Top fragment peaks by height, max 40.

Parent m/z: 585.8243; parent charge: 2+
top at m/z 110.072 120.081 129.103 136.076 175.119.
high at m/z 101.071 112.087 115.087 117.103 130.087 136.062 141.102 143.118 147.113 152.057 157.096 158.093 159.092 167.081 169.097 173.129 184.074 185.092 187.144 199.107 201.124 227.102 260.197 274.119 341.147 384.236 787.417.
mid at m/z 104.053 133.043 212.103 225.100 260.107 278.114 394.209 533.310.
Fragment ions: y1 +R = 175.119, y7 = 787.417, y7^2+ = 394.209, b3 +INR = 384.236, y1-NH3 = 158.093, immonium M = 104.053, immonium R-NH3 = 112.087
Peptide matches: {"INRPPMSISR": "low, 60%"}

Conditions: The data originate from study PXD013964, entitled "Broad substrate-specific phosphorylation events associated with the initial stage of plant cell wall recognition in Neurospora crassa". Derived from Neurospora crassa. Proteins were proteolysed with trypsin. Instrument = Q Exactive.